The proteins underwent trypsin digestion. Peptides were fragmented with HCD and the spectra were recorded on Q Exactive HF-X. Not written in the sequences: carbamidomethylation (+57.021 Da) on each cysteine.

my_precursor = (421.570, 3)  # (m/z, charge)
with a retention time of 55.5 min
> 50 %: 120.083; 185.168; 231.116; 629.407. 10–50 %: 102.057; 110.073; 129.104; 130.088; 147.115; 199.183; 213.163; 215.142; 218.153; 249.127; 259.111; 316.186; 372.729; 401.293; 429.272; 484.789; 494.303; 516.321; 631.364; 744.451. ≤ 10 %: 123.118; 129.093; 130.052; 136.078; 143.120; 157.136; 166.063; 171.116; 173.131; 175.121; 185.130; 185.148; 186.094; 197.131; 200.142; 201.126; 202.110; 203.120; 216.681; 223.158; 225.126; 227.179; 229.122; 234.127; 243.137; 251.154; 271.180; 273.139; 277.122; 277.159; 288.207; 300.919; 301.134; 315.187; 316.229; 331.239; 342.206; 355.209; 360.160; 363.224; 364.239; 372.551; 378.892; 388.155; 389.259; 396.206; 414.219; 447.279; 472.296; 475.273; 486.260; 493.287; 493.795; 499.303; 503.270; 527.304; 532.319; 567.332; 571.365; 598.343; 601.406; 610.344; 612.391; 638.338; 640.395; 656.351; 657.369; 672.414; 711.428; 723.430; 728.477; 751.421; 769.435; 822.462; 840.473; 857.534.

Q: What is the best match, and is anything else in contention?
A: EFELLHYLAK (0.99)

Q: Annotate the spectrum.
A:
| m/z | ion |
|---|---|
| 102.057 | a1 |
| 110.073 | imm. H |
| 120.083 | imm. F |
| 129.104 | y1-H2O |
| 130.088 | y1-NH3 |
| 136.078 | imm. Y |
| 147.115 | y1 |
| 157.136 | int. LA-CO |
| 185.130 | int. LA |
| 199.183 | int. LL-CO |
| 200.142 | y2-H2O |
| 201.126 | y2-NH3 |
| 215.142 | int. EL-CO |
| 218.153 | y2 |
| 223.158 | int. LH-CO |
| 225.126 | int. EL-H2O |
| 227.179 | int. LL |
| 243.137 | int. EL |
| 249.127 | a2 |
| 251.154 | int. LH |
| 259.111 | b2-H2O |
| 273.139 | int. HY-CO |
| 277.122 | b2 |
| 277.159 | int. YL |
| 301.134 | int. HY |
| 316.186 | y5++ |
| 331.239 | y3 |
| 364.239 | int. LLH |
| 372.729 | y6++ |
| 388.155 | b3-H2O |
| 414.219 | int. LHY |
| 429.272 | y7++ |
| 484.789 | y8-H2O++ |
| 493.287 | int. ELLH |
| 493.795 | y8++ |
| 494.303 | y4 |
| 527.304 | int. LLHY |
| 567.332 | y9++ |
| 631.364 | y5 |
| 744.451 | y6 |
| 857.534 | y7 |

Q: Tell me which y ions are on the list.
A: y1, y2, y3, y4, y5, y6, y7, y8 and y9.

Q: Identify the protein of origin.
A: Transcriptional regulatory protein WalR (yycF, A0AAW8RC08, Carnobacterium divergens), residues 162 to 171 (shared; other genes: 1).

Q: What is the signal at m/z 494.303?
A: m/z: 494.303 | Ion: y4 | Description: the last 4 residues (YLAK), charge 1+